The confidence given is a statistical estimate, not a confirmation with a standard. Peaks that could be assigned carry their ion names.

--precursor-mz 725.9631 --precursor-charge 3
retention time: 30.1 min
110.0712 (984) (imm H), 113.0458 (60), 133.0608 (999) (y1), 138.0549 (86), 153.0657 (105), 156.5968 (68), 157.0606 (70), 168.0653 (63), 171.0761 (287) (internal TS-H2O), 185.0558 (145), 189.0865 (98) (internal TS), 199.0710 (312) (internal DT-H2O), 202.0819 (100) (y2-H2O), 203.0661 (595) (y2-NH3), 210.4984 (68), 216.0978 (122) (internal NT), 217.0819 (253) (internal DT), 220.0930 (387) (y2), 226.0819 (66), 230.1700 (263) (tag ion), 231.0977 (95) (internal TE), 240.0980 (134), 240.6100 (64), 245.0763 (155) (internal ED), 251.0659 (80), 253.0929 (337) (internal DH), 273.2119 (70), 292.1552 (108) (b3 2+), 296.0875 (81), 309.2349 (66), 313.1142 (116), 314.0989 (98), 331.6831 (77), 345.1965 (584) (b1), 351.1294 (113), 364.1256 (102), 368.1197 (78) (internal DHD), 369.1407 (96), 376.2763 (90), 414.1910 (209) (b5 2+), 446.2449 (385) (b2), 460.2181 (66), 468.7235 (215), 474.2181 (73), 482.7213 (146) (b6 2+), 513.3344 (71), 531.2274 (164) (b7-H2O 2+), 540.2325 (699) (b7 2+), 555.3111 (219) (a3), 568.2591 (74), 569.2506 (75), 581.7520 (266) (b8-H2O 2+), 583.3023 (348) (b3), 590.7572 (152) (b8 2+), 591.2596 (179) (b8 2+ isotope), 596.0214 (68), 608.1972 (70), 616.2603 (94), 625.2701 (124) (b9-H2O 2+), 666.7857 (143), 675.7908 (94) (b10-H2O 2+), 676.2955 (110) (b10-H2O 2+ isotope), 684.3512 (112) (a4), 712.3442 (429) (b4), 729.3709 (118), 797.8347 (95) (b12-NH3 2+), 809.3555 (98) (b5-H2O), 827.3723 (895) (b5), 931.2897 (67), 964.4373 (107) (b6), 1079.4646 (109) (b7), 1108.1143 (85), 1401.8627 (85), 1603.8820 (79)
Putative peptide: (tmt)-DTHEDHDTSTENTDESN [almost certain]
Modified residues: a TMT 6/10/11-plex tag on the N-terminus
Elemental formula: C81[13C]4H127N24[15N]O42
Calculated mass: 2174.8675 Da
Explained intensity: 76%
Bonds covered: 10 of 16
Source protein: Ran-specific GTPase-activating protein (RANBP1, P43487)
Peptide ends: one end was not made by the enzyme
Residues whose order the peaks leave open: S9-E15

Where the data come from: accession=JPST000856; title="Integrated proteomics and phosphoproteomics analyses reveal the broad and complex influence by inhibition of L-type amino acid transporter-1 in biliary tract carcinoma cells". Species of origin: Homo sapiens. Proteolysis: trypsin. The peptides were measured on Q Exactive.